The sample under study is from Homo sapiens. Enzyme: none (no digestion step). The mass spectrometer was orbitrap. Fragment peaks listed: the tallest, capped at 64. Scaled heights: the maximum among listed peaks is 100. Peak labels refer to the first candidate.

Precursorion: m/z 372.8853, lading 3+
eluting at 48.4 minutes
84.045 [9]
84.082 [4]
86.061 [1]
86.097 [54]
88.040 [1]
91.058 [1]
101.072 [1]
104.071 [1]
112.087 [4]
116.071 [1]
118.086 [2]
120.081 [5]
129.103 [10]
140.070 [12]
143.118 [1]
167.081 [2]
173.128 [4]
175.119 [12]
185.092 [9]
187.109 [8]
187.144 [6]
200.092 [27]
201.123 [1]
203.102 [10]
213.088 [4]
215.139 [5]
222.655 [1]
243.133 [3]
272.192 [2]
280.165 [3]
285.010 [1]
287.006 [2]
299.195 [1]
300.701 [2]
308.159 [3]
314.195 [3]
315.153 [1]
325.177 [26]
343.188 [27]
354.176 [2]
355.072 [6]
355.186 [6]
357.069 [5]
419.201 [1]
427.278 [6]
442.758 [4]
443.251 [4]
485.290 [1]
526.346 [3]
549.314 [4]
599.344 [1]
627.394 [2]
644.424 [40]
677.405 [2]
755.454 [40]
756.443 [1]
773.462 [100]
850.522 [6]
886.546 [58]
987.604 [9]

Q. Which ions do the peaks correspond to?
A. 84.045: imm(E-18), 86.097: imm(L/I), 112.087: imm(R-17), 173.128: internal TV-28, 175.119: y1, 187.144: internal TI-28, 201.123: internal TV, 203.102: a2, 213.088: b2-18, 215.139: internal TI, 222.655: y3^2, 243.133: internal IE, 272.192: y4^2, 314.195: y2-17, 427.278: y3-17, 443.251: internal IETV, 485.290: y8-18^2, 526.346: y4-17, 627.394: y5-17, 644.424: y5, 755.454: y6-18, 756.443: y6-17, 773.462: y6, 886.546: y7, 987.604: y8

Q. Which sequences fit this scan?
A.
1. ETIETVLRR: 99%